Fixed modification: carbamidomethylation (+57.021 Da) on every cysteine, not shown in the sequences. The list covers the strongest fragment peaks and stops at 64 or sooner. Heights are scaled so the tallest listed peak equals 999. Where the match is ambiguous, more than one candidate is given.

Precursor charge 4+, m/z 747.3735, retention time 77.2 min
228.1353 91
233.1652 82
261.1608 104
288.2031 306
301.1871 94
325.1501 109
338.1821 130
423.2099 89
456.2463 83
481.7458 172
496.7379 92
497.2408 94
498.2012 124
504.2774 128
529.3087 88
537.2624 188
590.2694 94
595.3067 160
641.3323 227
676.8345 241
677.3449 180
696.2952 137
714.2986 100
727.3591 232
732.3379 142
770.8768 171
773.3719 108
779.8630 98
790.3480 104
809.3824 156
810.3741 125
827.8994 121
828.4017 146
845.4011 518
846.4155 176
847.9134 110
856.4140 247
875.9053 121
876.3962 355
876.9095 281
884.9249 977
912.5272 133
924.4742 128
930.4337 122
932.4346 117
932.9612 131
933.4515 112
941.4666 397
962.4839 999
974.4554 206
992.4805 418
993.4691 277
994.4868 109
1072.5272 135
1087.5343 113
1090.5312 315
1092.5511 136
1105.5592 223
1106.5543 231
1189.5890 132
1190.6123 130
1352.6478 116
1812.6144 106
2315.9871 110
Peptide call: EPYSGPTLFLLGGNSTYVQPSHHSEIR
Match confidence: 0.99
PTMs: none
Elemental formula: C134H200N36O42
Explained intensity: 67%
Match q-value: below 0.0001
Protein: sn-1-specific diacylglycerol lipase ABHD11 (Abhd11, Q8K4F5)
Location: 246-272
Order not shown by the fragments: E1-L8, P20-H22, S24-E25, I26-R27
Fragment assignments: {"962.4839": "y8", "884.9249": "y16 2+", "845.4011": "b8", "992.4805": "b9", "941.4666": "y17 2+", "876.3962": "y16-NH3 2+", "1090.5312": "y9", "288.2031": "y2", "856.4140": "y15 2+", "676.8345": "y11 2+", "727.3591": "y12 2+", "1106.5543": "b10 isotope", "641.3323": "y5", "1105.5592": "b10", "974.4554": "b9-H2O", "537.2624": "y9-NH3 2+", "481.7458": "y8 2+", "770.8768": "y13 2+", "595.3067": "y10 2+", "828.4017": "b23 3+", "1072.5272": "y9-H2O", "1189.5890": "y10", "932.9612": "y17-NH3 2+", "504.2774": "y4", "875.9053": "y16-H2O 2+", "827.8994": "y14 2+", "1352.6478": "y11", "1087.5343": "b10-H2O", "847.9134": "y15-NH3 2+", "261.1608": "int(LF)", "714.2986": "b7-H2O", "228.1353": "int(VQ)", "233.1652": "int(LF-CO)"}

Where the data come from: The sample was taken from Mus musculus. Sample details: material: brain tryptic digest; dose: 100 ng peptide injected. Protein digestion was performed with trypsin. Data were collected with HCD fragmentation on Q Exactive.